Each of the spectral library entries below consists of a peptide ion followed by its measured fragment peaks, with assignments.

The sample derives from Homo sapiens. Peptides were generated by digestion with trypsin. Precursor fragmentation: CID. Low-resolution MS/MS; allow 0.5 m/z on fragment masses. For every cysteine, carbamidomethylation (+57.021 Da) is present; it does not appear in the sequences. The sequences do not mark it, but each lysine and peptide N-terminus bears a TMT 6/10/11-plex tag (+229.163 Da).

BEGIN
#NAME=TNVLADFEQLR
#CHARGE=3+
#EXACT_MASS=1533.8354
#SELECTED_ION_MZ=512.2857
| peak_mz | intensity | Annotation |
| --- | --- | --- |
| 175.2 | 9.1 | y1 |
| 288.3 | 15.9 | y2 |
| 328.6 | 4.8 |  |
| 329.4 | 81.3 | b4(2+) |
| 346.9 | 16.0 | y5(2+) |
| 364.9 | 61.6 | b5(2+) |
| 392.2 | 5.1 |  |
| 393.3 | 4.7 |  |
| 404.4 | 18.3 | y6(2+) |
| 416.3 | 27.3 | y3 |
| 417.3 | 4.8 |  |
| 422.3 | 16.3 | b6(2+) |
| 422.9 | 5.8 |  |
| 430.6 | 8.4 |  |
| 431.4 | 5.6 |  |
| 439.7 | 27.4 | y7(2+) |
| 440.4 | 24.5 |  |
| 445.3 | 7.7 | b2 |
| 466.4 | 4.5 |  |
| 476.4 | 5.6 |  |
| 480.4 | 4.8 |  |
| 481.6 | 6.5 |  |
| 487.3 | 5.9 |  |
| 491.3 | 8.2 |  |
| 492.5 | 7.1 |  |
| 494.4 | 13.4 |  |
| 495.1 | 14.4 |  |
| 496.0 | 62.2 | b7(2+) |
| 497.0 | 13.0 |  |
| 500.2 | 5.7 |  |
| 501.2 | 12.8 |  |
| 502.0 | 9.3 |  |
| 503.0 | 19.2 |  |
| 503.8 | 6.9 |  |
| 504.4 | 5.0 |  |
| 506.1 | 7.8 |  |
| 543.2 | 9.7 |  |
| 544.4 | 100.0 | b3 |
| 545.3 | 90.0 | y4 |
| 546.3 | 18.1 | y4 M+1 |
| 560.3 | 19.7 | b8(2+) |
| 560.9 | 15.4 |  |
| 624.5 | 10.0 | b9(2+) |
| 651.4 | 4.9 |  |
| 657.4 | 41.8 | b4 |
| 658.4 | 15.3 | b4 M+1 |
| 681.0 | 50.5 | b10(2+) |
| 682.0 | 11.5 |  |
| 692.4 | 26.3 | y5 |
| 693.4 | 11.0 | y5 M+1 |
| 728.5 | 20.4 | b5 |
| 729.5 | 5.7 | b5 M+1 |
| 789.5 | 5.3 | y6-H2O |
| 807.4 | 48.7 | y6 |
| 808.4 | 19.3 | y6 M+1 |
| 843.5 | 38.7 | b6 |
| 844.5 | 15.6 | b6 M+1 |
| 860.5 | 9.2 | y7-H2O |
| 861.4 | 7.7 |  |
| 878.4 | 61.4 | y7 |
| 879.4 | 30.2 | y7 M+1 |
| 880.5 | 5.2 |  |
| 990.6 | 4.6 | b7 |
| 991.5 | 4.7 | y8 |
END
Probability correct: 0.99